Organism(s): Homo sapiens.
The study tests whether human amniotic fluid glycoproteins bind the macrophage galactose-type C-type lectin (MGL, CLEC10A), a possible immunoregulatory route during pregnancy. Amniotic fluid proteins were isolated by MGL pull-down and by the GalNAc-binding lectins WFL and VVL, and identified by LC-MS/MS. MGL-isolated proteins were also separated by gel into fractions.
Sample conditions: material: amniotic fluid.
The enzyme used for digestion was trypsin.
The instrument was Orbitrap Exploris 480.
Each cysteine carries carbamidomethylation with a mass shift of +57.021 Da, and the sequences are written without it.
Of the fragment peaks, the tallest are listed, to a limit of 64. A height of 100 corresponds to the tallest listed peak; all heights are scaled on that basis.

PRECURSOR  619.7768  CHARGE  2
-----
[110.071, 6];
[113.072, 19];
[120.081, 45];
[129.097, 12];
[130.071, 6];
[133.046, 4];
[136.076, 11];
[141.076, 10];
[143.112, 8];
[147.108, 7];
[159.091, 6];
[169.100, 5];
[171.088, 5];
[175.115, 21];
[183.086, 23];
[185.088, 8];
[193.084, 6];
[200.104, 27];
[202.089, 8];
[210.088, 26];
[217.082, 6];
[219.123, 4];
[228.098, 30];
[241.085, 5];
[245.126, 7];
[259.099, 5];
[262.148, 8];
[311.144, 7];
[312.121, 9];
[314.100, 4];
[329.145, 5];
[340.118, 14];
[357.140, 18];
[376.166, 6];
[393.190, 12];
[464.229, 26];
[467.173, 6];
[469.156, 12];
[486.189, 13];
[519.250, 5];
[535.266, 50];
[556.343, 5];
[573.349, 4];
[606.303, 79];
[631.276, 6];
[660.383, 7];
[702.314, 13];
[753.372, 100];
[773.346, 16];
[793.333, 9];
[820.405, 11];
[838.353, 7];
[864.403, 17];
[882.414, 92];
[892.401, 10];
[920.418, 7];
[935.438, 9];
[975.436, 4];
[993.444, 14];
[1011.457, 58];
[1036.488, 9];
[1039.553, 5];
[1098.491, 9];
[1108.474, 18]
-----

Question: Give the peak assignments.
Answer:
y2: 262.148
y3: 393.190
y4: 464.229
y5: 535.266
y6: 606.303
y7: 753.372
y8: 882.414
y9: 1011.457
y10: 1098.491
b2: 228.098
b3: 357.140
y2-NH3: 245.126
y3-NH3: 376.166
y8-H2O: 864.403
y9-H2O: 993.444
b2-H2O: 210.088
b3-NH3: 340.118
b4-NH3: 469.156
a1: 113.072
a2: 200.104
a3: 329.145
int(SE): 217.082
Imm-F: 120.081

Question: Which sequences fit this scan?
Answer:
  (+26.02)-NSEEFAAAMSR | 90%